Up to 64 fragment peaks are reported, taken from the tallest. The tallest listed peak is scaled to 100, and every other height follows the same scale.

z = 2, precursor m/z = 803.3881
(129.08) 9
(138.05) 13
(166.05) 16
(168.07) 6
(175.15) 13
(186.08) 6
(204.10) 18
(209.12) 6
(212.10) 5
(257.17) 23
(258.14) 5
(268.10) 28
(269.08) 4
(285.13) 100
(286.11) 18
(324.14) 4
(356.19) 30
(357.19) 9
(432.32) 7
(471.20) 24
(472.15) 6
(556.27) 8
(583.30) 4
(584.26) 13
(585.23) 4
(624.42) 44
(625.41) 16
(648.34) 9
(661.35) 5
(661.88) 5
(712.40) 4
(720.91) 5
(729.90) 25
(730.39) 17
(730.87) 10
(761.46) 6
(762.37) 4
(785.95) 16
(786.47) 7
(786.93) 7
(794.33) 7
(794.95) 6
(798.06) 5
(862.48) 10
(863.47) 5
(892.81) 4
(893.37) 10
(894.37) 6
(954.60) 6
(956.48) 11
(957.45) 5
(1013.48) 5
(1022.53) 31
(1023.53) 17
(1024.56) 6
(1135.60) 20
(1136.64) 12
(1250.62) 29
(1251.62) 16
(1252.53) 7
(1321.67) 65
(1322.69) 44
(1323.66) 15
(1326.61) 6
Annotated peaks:
* 175.15 = y1
* 432.32 = y3
* 648.34 = y5
* 761.46 = y6
* 862.48 = y7
* 1022.53 = y8
* 1135.60 = y9
* 1250.62 = y10
* 1321.67 = y11
* 661.35 = y11++
* 729.90 = y12++
* 285.13 = b2
* 356.19 = b3
* 471.20 = b4
* 584.26 = b5
* 720.91 = y12-H2O++
* 268.10 = b2-NH3
* 257.17 = a2
* 556.27 = a5
* 794.33 = precursor-H2O++
* 357.19 = b3 iso1
* 472.15 = b4 iso1
* 585.23 = b5 iso1
* 863.47 = y7 iso1
* 1023.53 = y8 iso1
* 1136.64 = y9 iso1
* 1251.62 = y10 iso1
* 1322.69 = y11 iso1
Assignment: FHADIC(cam)TLSEKER (high)
Elemental formula: C68H108N20O23S; Calculated mass: 1604.7617 Da; Explained intensity: 63%

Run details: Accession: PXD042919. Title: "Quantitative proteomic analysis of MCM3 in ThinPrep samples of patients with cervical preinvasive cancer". The biological source of the sample is Homo sapiens. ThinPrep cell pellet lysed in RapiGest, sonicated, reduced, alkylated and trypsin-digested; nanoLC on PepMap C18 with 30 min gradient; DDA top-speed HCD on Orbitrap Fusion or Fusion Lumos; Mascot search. Sample details: material: cervical cytology cells (ThinPrep liquid-based sample); method: Orbitrap Fusion Lumos, DDA. Enzyme used for proteolysis: trypsin. Fragment m/z values are accurate only to about 0.5.